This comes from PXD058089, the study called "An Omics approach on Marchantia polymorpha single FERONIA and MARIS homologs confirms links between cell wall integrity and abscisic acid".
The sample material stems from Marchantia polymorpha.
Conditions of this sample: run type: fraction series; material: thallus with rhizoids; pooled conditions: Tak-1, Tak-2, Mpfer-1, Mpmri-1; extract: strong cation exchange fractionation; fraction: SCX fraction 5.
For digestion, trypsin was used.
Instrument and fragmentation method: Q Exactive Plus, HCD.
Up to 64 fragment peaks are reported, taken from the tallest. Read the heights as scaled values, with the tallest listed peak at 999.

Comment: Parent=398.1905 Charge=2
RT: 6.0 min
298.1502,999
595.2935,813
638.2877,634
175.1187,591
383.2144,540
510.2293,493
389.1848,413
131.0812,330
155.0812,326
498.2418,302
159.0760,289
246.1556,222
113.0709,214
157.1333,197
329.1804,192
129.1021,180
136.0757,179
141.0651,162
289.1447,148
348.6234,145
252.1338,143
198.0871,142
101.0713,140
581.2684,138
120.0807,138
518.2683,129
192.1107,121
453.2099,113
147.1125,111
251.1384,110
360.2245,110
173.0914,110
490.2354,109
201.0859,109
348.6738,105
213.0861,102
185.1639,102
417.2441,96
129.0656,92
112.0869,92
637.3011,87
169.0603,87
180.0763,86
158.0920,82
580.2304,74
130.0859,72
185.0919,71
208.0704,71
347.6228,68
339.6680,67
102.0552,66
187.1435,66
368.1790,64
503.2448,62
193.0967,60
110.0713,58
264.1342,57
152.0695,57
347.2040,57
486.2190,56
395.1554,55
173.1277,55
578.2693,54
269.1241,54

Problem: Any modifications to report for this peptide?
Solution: Yes, acetylation on the N-terminus.

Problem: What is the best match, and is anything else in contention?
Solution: (+42.01)-GTPDHAR (confidence 99%)

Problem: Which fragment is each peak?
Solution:
mz,ion
298.1502,y5++
595.2935,y5
175.1187,y1
383.2144,y3
389.1848,precursor-H2O++
498.2418,y4
246.1556,y2
289.1447,y5-H2O++
173.0914,a2
201.0859,b2
348.6738,y6++
213.0861,internal PD
112.0869,immonium R-NH3
158.0920,y1-NH3
185.0919,internal PD-CO
339.6680,y6-H2O++
110.0713,immonium H
395.1554,b4-H2O
578.2693,y5-NH3
Probably co-isolated: GTGAGYDR [z=2] - b2 159.0760, y3 453.2099, y4 510.2293, y5 581.2684, y6 638.2877